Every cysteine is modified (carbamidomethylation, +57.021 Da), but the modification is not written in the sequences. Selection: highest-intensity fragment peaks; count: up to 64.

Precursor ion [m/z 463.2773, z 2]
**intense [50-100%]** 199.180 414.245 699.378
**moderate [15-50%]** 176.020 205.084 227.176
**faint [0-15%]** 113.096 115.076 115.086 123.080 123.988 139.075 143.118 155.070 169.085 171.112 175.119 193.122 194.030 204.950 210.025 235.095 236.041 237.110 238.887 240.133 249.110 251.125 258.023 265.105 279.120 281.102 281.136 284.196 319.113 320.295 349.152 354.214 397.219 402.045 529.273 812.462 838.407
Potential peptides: {"LIGIDPAAR": "99%"}
Mods: none
Formula: C41H72N12O12
Monoisotopic mass: 924.5393 Da
Mass error: +0.8 ppm
Intensity explained: 69%
Bond coverage: 6 of 8
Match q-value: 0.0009
Peaks accounted for: int(IG-CO) 143.118; int(IG) 171.112; y_1 175.119; a_2 199.180; b_2 227.176; int(PAA) 240.133; b_3 284.196; y_4-NH3 397.219; y_4 414.245; y_5 529.273; y_7 699.378; y_8 812.462

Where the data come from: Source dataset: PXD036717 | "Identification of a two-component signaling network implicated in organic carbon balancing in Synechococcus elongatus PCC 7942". In terms of species, the sample is from Synechococcus elongatus PCC 7942 = FACHB-805. Sample details: strain: PCC 7942; material: cells; genotype: sucrose export strain (CscB-SPS); extract: streptavidin-enriched biotinylated proteins; comparison: ManS-APEX2 bait versus parent strain without fusion. Protease: trypsin. MS instrument: Q Exactive. Charge deconvolution was applied to those fragments whose charge was readable.